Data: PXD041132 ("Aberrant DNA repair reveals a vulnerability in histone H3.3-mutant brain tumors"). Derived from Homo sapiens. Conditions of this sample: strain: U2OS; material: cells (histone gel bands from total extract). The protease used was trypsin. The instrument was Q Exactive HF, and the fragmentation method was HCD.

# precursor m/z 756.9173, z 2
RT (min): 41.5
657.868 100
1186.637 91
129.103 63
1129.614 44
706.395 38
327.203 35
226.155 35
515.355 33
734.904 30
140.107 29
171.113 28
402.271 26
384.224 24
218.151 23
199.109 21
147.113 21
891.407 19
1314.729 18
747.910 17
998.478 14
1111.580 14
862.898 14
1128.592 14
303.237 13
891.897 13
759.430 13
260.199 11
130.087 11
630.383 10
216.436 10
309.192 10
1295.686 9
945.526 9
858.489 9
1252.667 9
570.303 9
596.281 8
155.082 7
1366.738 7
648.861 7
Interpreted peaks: y1-H2O at 129.103, y1-NH3 at 130.087, y1 at 147.113, int. GP at 155.082, a2 at 171.113, b2 at 199.109, y2 at 218.151, int. PK at 226.155, b3-H2O at 309.192, b3 at 327.203, b4 at 384.224, y3 at 402.271, y4 at 515.355, y5 at 630.383, y12-H2O++ at 648.861, y12++ at 657.868, y13++ at 706.395, precursor-H2O++ at 747.910, y6 at 759.430, y7 at 858.489, y8 at 945.526, b10 at 998.478, y10 at 1129.614, y11 at 1186.637, b12 at 1295.686, y12 at 1314.729, b13 at 1366.738
Match: TPKGPSSVEDIK(+56.03)AK, probability 0.90
PTMs: propionylation on K12; Chemical formula: C66H113N17O23; Theoretical neutral mass: 1511.8195 Da; Precursor mass error: +0.3 ppm; Cleavages seen: 12 of 13; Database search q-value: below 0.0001; Protein: Nucleophosmin (NPM1, P06748); Protein's organism: Homo sapiens; Residues the ladder does not order: P5-S6